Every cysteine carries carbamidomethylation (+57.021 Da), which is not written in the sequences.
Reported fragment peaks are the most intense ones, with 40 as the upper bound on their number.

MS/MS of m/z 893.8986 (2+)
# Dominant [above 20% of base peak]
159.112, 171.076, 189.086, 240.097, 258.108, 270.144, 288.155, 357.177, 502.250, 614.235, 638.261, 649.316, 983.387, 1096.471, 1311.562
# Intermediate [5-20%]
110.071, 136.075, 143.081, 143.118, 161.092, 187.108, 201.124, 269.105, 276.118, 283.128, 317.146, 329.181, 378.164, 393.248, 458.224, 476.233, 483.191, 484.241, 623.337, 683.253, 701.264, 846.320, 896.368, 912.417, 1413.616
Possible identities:
  STSVTSQISNGSHMSYT (confidence 0.99)
Formula: C72H115N21O30S | Mass error: -0.7 ppm | Share of listed intensity explained: 65% | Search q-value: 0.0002 | Residues whose order the peaks leave open: S1-T2, V4-T5, S6-Q7, S9-S12, H13-S15, Y16-T17
Explained peaks:
| m/z | ion |
|---|---|
| 283.128 | y2 |
| 638.261 | y5 |
| 983.387 | y9 |
| 1096.471 | y10 |
| 1311.562 | y12 |
| 189.086 | b2 |
| 276.118 | b3 |
| 476.233 | b5 |
| 483.191 | y4-H2O |
| 171.076 | b2-H2O |
| 258.108 | b3-H2O |
| 357.177 | b4-H2O |
| 458.224 | b5-H2O |
| 161.092 | a2 |
| 159.112 | SV-CO internal |
| 187.108 | SV internal |
| 201.124 | VT internal |
| 269.105 | HM internal |
| 270.144 | TSV-H2O internal |
| 288.155 | TSV internal |
| 317.146 | TSQ internal |
| 329.181 | SQI internal |
| 110.071 | immonium H |
| 136.075 | immonium Y |

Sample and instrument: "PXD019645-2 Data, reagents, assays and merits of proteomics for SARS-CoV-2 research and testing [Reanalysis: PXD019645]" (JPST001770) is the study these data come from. The peptides come from proteins digested with trypsin. MS instrument: Orbitrap Fusion Lumos.